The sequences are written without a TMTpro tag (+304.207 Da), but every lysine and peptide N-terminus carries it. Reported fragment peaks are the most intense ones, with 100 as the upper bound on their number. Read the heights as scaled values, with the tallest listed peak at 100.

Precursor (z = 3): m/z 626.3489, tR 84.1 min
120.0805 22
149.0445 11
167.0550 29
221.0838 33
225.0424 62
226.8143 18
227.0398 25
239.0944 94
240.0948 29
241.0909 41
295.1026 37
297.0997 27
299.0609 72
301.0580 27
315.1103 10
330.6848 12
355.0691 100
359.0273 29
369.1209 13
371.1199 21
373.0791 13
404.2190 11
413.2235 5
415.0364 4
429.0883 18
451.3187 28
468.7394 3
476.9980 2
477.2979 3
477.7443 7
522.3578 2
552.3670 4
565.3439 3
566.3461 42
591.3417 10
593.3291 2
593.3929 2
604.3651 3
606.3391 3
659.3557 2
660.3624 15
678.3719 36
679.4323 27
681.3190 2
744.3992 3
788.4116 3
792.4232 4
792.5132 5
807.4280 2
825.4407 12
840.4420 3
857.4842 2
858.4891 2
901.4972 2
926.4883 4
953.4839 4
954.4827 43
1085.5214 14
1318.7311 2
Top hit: ATNSFEMLLDK (85%); or ATNSFEMILDK (10%)
I/L variants: identical fragment masses.
Modifications: only the fixed ones | Molecular formula: C71[13C]14H139N15[15N]4O25S | Mass error: -0.7 ppm | Intensity explained: 25% | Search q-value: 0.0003 | Neutral mass: 1876.025 Da
Marked peaks (first sequence): 120.0805 -> imm(F), 451.3187 -> y1, 477.2979 -> b2, 566.3461 -> y2, 591.3417 -> b3, 660.3624 -> b4-H2O, 678.3719 -> b4, 679.4323 -> y3, 792.5132 -> y4, 807.4280 -> b5-H2O, 825.4407 -> b5, 926.4883 -> a6, 954.4827 -> b6, 1085.5214 -> b7

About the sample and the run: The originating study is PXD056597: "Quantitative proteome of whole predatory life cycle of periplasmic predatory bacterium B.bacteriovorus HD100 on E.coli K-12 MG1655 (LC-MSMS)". The sample analysed here came from Bdellovibrio bacteriovorus HD100. Sample details: strain: HD100 and K-12 MG1655; material: cell pellet; genotype: wild type; medium: Ca/HEPES buffer. Digest: trypsin. Spectrometer: Orbitrap Fusion Lumos.